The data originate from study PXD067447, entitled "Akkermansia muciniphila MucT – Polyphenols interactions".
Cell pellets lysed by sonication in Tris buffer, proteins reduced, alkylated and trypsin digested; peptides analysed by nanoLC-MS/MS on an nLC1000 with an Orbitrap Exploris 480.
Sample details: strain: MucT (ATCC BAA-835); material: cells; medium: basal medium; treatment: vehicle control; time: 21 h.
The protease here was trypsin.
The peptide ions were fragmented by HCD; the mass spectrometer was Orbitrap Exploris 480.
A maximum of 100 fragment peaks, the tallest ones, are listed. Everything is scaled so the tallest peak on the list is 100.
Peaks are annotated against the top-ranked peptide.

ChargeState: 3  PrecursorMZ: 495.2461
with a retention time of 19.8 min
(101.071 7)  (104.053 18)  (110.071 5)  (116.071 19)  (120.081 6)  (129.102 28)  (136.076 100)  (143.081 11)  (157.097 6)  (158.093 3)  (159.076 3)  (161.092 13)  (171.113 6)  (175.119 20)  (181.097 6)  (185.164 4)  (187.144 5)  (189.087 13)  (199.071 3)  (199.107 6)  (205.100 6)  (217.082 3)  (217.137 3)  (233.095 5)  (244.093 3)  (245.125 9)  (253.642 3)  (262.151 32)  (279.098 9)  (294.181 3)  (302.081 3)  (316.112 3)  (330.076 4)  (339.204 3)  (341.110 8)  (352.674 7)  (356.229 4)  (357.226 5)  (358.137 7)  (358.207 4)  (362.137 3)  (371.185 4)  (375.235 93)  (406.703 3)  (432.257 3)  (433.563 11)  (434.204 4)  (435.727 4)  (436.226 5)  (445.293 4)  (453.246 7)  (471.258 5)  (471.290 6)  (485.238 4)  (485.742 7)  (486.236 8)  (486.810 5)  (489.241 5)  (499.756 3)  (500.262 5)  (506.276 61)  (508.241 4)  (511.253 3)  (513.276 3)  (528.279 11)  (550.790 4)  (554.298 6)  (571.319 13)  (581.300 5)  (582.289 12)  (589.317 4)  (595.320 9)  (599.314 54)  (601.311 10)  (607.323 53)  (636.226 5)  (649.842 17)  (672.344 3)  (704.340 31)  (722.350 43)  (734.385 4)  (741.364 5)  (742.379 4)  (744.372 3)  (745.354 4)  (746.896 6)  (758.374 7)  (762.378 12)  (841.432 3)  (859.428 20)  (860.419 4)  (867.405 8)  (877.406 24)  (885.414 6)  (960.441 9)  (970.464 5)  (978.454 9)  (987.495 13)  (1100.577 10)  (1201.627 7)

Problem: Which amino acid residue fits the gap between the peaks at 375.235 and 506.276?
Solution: The distance between the peaks is 131.041, which fits the residue mass of methionine (M), 131.040.

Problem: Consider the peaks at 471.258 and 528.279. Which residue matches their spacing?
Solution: Difference 57.021, in line with glycine (G) (residue mass 57.021).

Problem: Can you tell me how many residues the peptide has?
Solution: It has 13 residues.

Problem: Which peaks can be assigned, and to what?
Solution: y1 175.12, y2 262.15, y3 375.24, y4 506.28, y4^2+ 253.64, y5 607.32, y6 722.35, y7 885.41, b3 356.23, b4 471.26, b5 528.28, b6 599.31, b7 762.38, b8 877.41, b9 978.45, y1-NH3 158.09, y2-NH3 245.13, y3-H2O 357.23, y3-NH3 358.21, y5-H2O 589.32, y6-H2O 704.34, y6-H2O^2+ 352.67, y7-H2O 867.41, y7-H2O^2+ 434.20, b3-NH3 339.20, b4-H2O 453.25, b5-NH3 511.25, b6-H2O 581.30, b6-NH3 582.29, b7-H2O 744.37, b7-NH3 745.35, b9-H2O 960.44, a6 571.32, a7 734.39, prec-H2O^3+ 489.24, internal DT-CO 189.09, internal DT-H2O 199.07, internal TM-CO 205.10, internal DT 217.08, internal TM 233.10, internal DGA 244.09, internal YD 279.10, internal NDGA 358.14, Imm-M 104.05, Imm-Y 136.08

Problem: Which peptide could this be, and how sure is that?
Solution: KINDGAYDTMISR [99%]